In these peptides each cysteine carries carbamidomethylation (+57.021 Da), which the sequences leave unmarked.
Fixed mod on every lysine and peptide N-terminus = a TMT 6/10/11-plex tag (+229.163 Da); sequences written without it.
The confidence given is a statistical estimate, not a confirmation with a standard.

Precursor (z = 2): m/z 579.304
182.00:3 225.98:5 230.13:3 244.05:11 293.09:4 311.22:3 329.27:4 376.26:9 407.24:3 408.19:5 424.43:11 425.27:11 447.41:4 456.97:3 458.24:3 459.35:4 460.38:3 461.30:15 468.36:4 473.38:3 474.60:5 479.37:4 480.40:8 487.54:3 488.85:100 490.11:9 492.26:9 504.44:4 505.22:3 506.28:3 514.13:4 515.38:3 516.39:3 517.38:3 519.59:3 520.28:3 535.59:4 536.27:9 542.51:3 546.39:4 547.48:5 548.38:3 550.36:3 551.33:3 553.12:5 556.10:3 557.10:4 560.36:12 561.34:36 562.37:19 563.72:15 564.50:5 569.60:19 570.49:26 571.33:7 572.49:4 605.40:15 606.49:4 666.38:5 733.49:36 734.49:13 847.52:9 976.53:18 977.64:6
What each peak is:
y(1)	182.00
y(2)-H2O	293.09
y(2)	311.22
b(1)	329.27
y(3)-H2O	407.24
y(3)-NH3	408.19
b(2)	492.26
y(4)-NH3	536.27
precursor-H2O^2	570.49
b(3)	605.40
b(3)+i	606.49
y(5)	666.38
b(4)	733.49
b(4)+i	734.49
b(5)	847.52
b(6)	976.53
b(6)+i	977.64
Candidate: VYLQNEY
Probability correct: 99%
Next best: nothing close
Modifications: only the fixed ones | Molecular formula: C51[13C]4H81N10[15N]O16 | Calculated mass: 1156.5967 Da | Matched intensity: 30% | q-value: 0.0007 | Protein match: Leucine-rich PPR motif-containing protein, mitochondrial (LRPPRC, P42704) | Position in protein: 171-177 | Observed mass: 1156.593 Da | Specificity: one end was not made by the enzyme | Order not shown by the fragments: none

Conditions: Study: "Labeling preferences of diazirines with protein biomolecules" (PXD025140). Source species: Homo sapiens. Sample details: strain: SK-N-SH; material: cells; extract: streptavidin enrichment of probe-labelled proteins, tryptic peptides; fraction: fraction 2. Proteins were digested with trypsin. MS2 spectra: CID, acquired on Orbitrap Fusion. Fragments were measured at unit resolution, so match them within 0.5 m/z.